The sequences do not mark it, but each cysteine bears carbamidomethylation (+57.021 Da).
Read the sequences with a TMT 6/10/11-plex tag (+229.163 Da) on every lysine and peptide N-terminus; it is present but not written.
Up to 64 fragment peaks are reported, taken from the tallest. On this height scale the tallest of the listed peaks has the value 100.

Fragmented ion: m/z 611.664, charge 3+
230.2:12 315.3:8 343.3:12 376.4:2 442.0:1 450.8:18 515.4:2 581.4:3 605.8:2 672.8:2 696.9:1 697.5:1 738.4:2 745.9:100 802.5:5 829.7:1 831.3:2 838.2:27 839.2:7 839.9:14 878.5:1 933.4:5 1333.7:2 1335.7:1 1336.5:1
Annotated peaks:
mz,ion
315.3,a1
343.3,b1
605.8,precursor-H2O³⁺
745.9,y11²⁺
878.5,y6
Interpretation: IPGFCEGGFQIK plus a sodium ion in place of a proton (+21.982 Da), site not determined (prob. 0.90)
From protein: Serine incorporator 3 (Serinc3, Q9QZI9)

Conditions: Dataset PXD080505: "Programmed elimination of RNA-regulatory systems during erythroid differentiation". The study's record names Homo sapiens and Mus musculus. Sample conditions: material: sorted blood reticulocytes; method: TMT multiplexed, SPS-MS3 with FAIMS; fraction: BPRP fraction 06. Digestion protease: trypsin. The peptide ions were fragmented by CID. Fragment tolerance: 0.5 m/z.